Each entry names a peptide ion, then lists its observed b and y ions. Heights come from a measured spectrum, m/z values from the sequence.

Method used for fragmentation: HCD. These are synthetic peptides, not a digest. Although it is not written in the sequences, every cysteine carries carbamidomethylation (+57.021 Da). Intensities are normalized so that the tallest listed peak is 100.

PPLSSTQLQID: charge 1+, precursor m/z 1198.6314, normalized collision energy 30
308.197 44 b3
395.229 42 b4
482.261 24 b5
583.309 28 b6
711.367 67 b7
824.451 73 b8
952.510 100 b9
1065.594 46 b10
1101.579 14 y10

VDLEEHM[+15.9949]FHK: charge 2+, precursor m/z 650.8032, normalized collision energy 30
147.113 49 y1
215.103 43 b2
284.172 24 y2
328.187 26 b3
431.240 20 y3
457.229 17 b4
487.213 17 y7++
543.755 100 y8++
577.750 12 b9++
578.276 23 y4
601.269 88 y9++
715.334 30 y5
723.331 11 b6
844.377 46 y6
973.420 48 y7
1154.494 13 b9

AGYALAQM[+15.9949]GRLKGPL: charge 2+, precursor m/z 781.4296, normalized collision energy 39
129.066 3 b2
229.155 29 y2
286.176 13 y3
292.129 100 b3
363.166 35 b4
414.271 9 y4
476.250 6 b5
508.289 2 y9++
527.355 2 y5
547.287 4 b6
600.350 2 y11++
635.869 3 y12++
683.456 3 y6
740.478 19 y7
887.513 8 y8
1015.572 7 y9
1086.609 14 y10
1199.693 4 y11
1270.730 3 y12

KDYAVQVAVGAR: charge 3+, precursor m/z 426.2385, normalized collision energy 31
175.119 21 y1
201.627 2 y4++
244.129 13 b2
246.156 3 y2
289.153 3 b5++
303.178 55 y3
353.182 9 b6++
402.246 75 y4
402.716 1 b7++
407.193 6 b3
438.235 2 b8++
473.283 100 y5
478.230 43 b4
572.352 57 y6
577.298 50 b5
700.410 7 y7
705.357 36 b6
804.425 10 b7
875.462 3 b8

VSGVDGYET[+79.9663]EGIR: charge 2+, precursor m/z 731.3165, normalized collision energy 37
175.119 76 y1
187.108 64 b2
244.129 71 b3
288.203 17 y2
343.198 14 b4
345.224 100 y3
458.225 18 b5
474.197 10 y7++
474.267 47 y4
947.387 22 y7
1004.408 67 y8
1119.435 34 y9

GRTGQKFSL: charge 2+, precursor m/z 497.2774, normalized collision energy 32
132.102 14 y1
214.130 9 b2
219.134 52 y2
250.632 1 b5++
314.680 7 b6++
315.178 5 b3
340.192 1 y6++
366.202 8 y3
372.199 9 b4
388.214 86 b7++
431.730 45 b8++
494.297 5 y4
500.258 57 b5
628.353 100 b6
679.377 2 y6
775.421 30 b7
862.453 3 b8